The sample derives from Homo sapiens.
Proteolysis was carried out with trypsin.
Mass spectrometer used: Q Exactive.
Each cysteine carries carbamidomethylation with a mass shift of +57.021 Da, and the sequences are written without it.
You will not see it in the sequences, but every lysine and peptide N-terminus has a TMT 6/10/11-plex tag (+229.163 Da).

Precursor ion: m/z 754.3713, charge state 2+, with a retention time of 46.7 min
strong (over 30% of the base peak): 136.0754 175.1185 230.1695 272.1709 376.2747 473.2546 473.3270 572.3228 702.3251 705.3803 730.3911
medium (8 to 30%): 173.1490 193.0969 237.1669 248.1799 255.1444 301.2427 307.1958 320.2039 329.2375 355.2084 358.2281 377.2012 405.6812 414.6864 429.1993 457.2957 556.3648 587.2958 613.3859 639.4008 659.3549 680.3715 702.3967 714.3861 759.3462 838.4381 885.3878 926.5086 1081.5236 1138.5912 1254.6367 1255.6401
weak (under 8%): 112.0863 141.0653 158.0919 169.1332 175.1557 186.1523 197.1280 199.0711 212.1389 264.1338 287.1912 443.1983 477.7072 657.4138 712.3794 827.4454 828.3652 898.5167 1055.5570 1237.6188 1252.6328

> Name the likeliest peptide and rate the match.
VQDSAPVET(ph)PR
Reliability: 99%

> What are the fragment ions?
imm R-NH3 at 112.0863; y1-NH3 at 158.0919; y1 at 175.1185; cleaved tag at 230.1695; y2-NH3 at 255.1444; y2 at 272.1709; a1 at 301.2427; b1 at 329.2375; y3-H3PO4 at 355.2084; b2 at 457.2957; b3 at 572.3228; b4 at 659.3549; y6-H3PO4 at 680.3715; a5 at 702.3967; prec-H3PO4 2+ at 705.3803; b5-H2O at 712.3794; b5 at 730.3911; b6 at 827.4454; y8-H3PO4 at 838.4381; a7 at 898.5167; b7 at 926.5086; b8 at 1055.5570; y10-H3PO4 at 1081.5236; b9-H3PO4 at 1138.5912

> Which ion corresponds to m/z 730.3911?
Peak m/z 730.3911 -> b5: the first 5 residues (VQDSA), charge 1+.

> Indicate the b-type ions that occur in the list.
b1, b2, b3, b4, b5, b6, b7 and b8.

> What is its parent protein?
Heme oxygenase 1 (HMOX1, P09601), residues 244 to 254.